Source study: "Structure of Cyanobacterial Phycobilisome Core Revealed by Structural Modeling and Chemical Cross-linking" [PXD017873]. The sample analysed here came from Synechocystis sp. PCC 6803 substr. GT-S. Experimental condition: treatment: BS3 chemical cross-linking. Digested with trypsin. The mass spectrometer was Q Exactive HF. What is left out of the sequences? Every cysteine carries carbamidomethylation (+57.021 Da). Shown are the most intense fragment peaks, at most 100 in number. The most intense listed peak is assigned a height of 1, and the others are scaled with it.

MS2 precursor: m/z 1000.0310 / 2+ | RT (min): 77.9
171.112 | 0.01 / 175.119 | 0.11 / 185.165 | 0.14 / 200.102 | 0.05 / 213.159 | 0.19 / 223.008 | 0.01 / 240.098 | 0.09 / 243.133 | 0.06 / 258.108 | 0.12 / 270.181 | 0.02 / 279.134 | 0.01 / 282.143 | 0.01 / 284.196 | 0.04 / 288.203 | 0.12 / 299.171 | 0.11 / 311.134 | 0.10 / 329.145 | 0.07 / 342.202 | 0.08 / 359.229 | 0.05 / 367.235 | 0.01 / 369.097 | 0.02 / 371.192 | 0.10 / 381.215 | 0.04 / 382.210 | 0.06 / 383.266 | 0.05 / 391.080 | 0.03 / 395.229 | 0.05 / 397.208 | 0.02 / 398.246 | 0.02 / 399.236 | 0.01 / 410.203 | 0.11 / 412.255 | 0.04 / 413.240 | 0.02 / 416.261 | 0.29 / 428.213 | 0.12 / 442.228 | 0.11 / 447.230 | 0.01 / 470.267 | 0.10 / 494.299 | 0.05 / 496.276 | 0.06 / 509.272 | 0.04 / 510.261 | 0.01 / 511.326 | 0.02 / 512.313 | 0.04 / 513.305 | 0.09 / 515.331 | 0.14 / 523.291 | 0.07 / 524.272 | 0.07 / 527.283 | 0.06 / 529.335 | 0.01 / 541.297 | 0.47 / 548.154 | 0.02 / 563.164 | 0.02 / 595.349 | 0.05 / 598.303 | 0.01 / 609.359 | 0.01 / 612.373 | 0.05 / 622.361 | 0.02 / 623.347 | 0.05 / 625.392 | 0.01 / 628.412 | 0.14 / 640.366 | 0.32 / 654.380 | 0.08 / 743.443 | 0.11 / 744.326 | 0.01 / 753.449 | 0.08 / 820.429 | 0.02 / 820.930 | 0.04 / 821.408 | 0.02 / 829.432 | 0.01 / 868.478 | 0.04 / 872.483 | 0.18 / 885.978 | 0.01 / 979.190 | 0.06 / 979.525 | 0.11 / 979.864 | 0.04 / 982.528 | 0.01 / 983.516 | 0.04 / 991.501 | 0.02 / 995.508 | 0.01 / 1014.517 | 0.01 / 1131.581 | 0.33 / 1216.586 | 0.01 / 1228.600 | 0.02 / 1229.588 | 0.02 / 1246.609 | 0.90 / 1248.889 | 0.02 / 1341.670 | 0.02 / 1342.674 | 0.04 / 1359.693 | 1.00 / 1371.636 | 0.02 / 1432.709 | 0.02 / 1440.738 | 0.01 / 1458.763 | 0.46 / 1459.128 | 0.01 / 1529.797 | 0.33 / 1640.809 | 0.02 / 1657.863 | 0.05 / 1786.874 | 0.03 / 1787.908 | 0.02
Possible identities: {"VLEQAVIDMQEDLVQLR": "high"}
Formula: C86H147N23O29S | Monoisotopic mass: 1998.0456 Da | Bonds covered: 14 of 16 | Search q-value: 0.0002 | Measured neutral mass: 1998.047 Da | Order not fixed by the main ion series: V1-L2, M9-Q10
Peak annotations: 171.112: int(AV), 175.119: y1, 185.165: a2, 200.102: int(QA), 213.159: b2, 240.098: int(EQ-H2O), 243.133: int(LE), 258.108: int(EQ), 284.196: int(AVI), 288.203: y2, 299.171: int(QAV), 311.134: int(EQA-H2O), 329.145: int(EQA), 342.202: b3, 371.192: int(LEQ), 399.236: y3-NH3, 412.255: int(QAVI), 416.261: y3, 428.213: int(EQAV), 442.228: int(LEQA), 513.305: a5, 515.331: y4, 523.291: b5-H2O, 524.272: b5-NH3, 541.297: b5, 612.373: a6, 622.361: b6-H2O, 628.412: y5, 640.366: b6, 743.443: y6, 753.449: b7, 820.429: y14-H2O++, 820.930: y14-H2O++ isotope, 829.432: y14++, 868.478: b8, 872.483: y7, 982.528: y8-H2O, 983.516: y8-NH3, 1131.581: y9, 1228.600: y10-H2O, 1229.588: y10-NH3, 1246.609: y10, 1341.670: y11-H2O, 1342.674: y11-NH3, 1359.693: y11, 1371.636: b12, 1440.738: y12-H2O, 1458.763: y12, 1529.797: y13, 1657.863: y14